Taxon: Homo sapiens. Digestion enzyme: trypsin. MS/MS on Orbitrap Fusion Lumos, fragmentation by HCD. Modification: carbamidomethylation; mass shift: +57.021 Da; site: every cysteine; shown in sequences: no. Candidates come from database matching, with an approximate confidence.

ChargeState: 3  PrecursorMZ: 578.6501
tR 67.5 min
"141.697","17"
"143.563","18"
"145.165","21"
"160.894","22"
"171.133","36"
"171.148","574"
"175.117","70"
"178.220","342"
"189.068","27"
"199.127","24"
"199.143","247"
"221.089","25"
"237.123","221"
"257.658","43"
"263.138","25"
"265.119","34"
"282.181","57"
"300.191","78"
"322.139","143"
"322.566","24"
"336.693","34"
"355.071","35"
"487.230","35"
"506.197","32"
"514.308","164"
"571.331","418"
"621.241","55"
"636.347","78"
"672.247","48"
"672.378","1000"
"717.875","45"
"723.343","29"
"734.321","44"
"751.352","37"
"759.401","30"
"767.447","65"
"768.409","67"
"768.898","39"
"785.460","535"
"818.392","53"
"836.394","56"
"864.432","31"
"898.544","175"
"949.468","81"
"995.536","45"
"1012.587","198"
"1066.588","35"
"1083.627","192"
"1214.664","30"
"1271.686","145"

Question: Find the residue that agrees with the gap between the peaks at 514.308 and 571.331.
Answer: The step is 57.023; glycine (G) has residue mass 57.021 and matches it.

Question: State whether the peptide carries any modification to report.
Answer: Yes, it has a diglycine remnant of ubiquitin on K14.

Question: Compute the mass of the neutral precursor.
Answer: 1732.928 Da, from (m/z − 1.00728) × 3.

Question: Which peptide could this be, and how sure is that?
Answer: VVTYGMANLLTGPK(gg)R
Estimated confidence: very high
Also possible: none in contention

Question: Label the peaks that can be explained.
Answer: 175.117 y1, 514.308 y3, 257.658 y3(2+), 571.331 y4, 672.378 y5, 336.693 y5(2+), 785.460 y6, 898.544 y7, 1012.587 y8, 1083.627 y9, 1214.664 y10, 1271.686 y11, 636.347 y11(2+), 717.875 y12(2+), 199.143 b2, 300.191 b3, 836.394 b8, 767.447 y6-H2O, 1066.588 y9-NH3, 759.401 y13-H2O(2+), 282.181 b3-H2O, 818.392 b8-H2O, 171.148 a2, 189.068 int(GM), 237.123 int(TY-CO), 265.119 int(TY), 322.139 int(TYG)